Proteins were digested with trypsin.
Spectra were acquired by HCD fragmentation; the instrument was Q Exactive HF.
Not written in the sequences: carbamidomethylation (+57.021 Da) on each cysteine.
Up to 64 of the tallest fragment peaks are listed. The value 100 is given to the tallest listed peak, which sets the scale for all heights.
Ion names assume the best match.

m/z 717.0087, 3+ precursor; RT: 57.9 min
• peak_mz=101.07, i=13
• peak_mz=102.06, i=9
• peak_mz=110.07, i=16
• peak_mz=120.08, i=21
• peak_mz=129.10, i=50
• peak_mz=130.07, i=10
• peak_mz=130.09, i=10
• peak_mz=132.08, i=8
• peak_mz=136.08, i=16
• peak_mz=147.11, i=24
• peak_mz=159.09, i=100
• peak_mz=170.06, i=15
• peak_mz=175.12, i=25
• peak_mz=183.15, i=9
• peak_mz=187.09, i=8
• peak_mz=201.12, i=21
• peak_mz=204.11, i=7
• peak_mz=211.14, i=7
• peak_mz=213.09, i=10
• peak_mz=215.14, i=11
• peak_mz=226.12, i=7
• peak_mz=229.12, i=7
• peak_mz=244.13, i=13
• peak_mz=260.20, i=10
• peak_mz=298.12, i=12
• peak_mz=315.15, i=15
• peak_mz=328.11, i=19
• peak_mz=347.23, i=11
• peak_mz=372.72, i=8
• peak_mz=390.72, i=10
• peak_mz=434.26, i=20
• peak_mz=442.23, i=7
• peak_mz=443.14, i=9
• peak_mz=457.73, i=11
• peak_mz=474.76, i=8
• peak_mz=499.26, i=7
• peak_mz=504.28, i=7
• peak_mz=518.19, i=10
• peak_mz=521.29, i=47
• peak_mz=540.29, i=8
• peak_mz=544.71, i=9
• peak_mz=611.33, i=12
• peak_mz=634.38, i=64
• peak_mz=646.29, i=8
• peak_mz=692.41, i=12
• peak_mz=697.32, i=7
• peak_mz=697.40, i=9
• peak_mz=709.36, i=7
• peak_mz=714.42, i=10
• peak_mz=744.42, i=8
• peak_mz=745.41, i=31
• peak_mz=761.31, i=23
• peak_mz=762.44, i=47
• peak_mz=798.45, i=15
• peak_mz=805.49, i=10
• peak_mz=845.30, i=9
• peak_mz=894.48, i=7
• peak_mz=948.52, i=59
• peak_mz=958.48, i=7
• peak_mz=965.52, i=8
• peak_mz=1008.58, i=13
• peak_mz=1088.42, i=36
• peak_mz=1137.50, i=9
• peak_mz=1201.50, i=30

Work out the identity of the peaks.
y1 +K	147.11
y2 +L	260.20
y3 +S	347.23
y4 +S	434.26
y5 +S	521.29
y6 +L	634.38
y7 +Q	762.44
y8 +W	948.52
y8++	474.76
b2 +KD	244.13
b4 +PT	442.23
b6 +GM[Oxidation]	646.29
b7 +D	761.31
b10 +PDD	1088.42
b10++	544.71
b11 +I	1201.50
y1-H2O	129.10
y1-NH3	130.09
y7-H2O	744.42
y7-NH3	745.41
y7-H2O++	372.72
b2-H2O	226.12
b11-CH4SO	1137.50
int LS	201.12
int DP	213.09
int DI	229.12
int WQ	315.15
int DPD	328.11
int DPDD	443.14
int PTGM[Oxidation]D	518.19
imm. Q	101.07
imm. W	159.09

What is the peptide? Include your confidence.
1. KDPTGM[Oxidation]DPDDIWQLSSSLK, probability 99%